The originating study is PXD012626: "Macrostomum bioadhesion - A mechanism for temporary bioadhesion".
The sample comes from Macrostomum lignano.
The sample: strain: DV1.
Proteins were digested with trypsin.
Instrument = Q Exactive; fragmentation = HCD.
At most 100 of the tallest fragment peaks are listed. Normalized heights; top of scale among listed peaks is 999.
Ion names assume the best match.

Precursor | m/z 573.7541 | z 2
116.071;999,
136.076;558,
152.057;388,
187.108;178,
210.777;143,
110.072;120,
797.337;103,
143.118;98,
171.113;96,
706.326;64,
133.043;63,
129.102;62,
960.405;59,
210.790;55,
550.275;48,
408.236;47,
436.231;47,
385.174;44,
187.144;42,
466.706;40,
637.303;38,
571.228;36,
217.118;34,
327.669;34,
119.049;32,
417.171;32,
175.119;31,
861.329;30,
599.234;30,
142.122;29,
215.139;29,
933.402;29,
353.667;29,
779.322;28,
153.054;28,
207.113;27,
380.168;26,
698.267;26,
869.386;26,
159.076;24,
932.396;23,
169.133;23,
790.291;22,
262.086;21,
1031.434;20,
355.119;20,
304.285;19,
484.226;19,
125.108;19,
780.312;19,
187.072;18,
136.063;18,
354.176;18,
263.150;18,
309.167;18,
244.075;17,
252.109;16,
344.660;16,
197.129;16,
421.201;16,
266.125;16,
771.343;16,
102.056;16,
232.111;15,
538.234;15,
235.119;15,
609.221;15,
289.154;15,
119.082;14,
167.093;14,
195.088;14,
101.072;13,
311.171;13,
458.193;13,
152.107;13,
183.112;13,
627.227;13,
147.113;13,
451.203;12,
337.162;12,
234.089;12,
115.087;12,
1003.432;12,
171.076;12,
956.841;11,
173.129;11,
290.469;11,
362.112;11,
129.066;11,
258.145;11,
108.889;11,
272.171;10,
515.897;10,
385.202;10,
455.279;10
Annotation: 116.071 = y1, 187.108 = y2, 171.113 = b2, 436.231 = b5, 550.275 = b6, 637.303 = b7, 797.337 = b8, 960.405 = b9, 1031.434 = b10, 779.322 = b8-18, 780.312 = b8-17, 143.118 = a2, 408.236 = a5, 101.072 = int. AG-28, 129.066 = int. AG, 167.093 = int. GH-28, 195.088 = int. GH, 252.109 = int. HN, 266.125 = int. AGH, 337.162 = int. AAGH, 362.112 = int. NSC[Carbamidomethyl], 380.168 = int. AGHN, 110.072 = imm. H, 133.043 = imm. C(cam), 136.076 = imm. Y
Best candidate: VAAGHNSC[Carbamidomethyl]YAP
Est. probability: 99%
Chemical formula: C48H71N15O16S | Precursor error: +1.1 ppm | Explained intensity: 57% | Bond coverage: 7 of 10 | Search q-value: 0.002 | Taxon: Macrostomum lignano